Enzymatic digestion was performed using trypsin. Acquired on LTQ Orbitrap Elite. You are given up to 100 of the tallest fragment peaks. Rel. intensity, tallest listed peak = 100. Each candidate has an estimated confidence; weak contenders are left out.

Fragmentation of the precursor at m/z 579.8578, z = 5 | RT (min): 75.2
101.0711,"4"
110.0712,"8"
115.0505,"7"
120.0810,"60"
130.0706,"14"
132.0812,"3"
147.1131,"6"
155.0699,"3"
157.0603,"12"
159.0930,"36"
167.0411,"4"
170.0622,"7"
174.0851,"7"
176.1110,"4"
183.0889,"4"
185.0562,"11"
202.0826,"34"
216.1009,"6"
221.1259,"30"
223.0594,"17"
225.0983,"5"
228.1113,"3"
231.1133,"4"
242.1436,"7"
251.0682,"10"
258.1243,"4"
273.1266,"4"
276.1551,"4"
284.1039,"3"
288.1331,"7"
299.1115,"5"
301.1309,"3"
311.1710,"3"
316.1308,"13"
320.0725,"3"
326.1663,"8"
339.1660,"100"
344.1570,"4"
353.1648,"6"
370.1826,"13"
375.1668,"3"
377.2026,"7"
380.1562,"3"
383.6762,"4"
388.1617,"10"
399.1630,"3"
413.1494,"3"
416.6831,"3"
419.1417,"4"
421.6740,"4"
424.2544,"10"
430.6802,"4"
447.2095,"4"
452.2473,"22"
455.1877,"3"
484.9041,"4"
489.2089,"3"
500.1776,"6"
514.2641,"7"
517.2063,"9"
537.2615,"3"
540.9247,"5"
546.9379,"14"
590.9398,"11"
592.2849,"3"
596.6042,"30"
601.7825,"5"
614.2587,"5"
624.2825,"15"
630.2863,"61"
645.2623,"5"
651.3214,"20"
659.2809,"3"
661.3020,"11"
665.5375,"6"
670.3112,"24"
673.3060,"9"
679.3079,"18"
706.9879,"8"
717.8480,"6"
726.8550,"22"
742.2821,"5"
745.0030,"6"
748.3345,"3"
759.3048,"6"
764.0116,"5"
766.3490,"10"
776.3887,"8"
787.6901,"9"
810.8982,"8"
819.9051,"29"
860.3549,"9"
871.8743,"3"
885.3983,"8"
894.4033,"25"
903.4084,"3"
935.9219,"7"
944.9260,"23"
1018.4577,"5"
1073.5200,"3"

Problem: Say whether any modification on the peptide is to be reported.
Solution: Yes. On the peptide: methylthio (MMTS) blocking on C11 and deamidation on N20.

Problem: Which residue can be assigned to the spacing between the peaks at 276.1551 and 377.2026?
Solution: The distance between the peaks is 101.0475, which fits the residue mass of threonine (T), 101.0477.

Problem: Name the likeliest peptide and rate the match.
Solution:
1. SNWEAGNTFTC[Methylthio]SVLHEGLHN[Deamidated]HHTEK [high]

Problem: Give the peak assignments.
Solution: y1 = 147.11, y2 = 276.16, y3 = 377.20, y4 = 514.26, y5 = 651.32, y5++ = 326.17, y6 = 766.35, y6++ = 383.68, y7 = 903.41, y9 = 1073.52, y9++ = 537.26, y10++ = 601.78, y11++ = 670.31, y11+++ = 447.21, y12++ = 726.86, y12+++ = 484.90, y13++ = 776.39, y14++ = 819.91, y14+++ = 546.94, y15++ = 894.40, y15+++ = 596.60, y16++ = 944.93, y16+++ = 630.29, y17++ = 1018.46, y17+++ = 679.31, b2 = 202.08, b3 = 388.16, b4 = 517.21, b6 = 645.26, b7 = 759.30, b8 = 860.35, y2-NH3++ = 130.07, y6-H2O = 748.33, y6-NH3++ = 375.17, y7-H2O = 885.40, y11-H2O++ = 661.30, y12-H2O++ = 717.85, y14-H2O++ = 810.90, y16-H2O++ = 935.92, b2-NH3 = 185.06, b4-NH3 = 500.18, b7-NH3 = 742.28, a2 = 174.09, a4 = 489.21, internal WE-CO = 288.13, internal NW = 301.13, internal WE = 316.13, internal AGNT = 344.16, immonium H = 110.07, immonium F = 120.08, immonium W = 159.09

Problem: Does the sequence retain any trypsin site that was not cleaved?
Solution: Zero.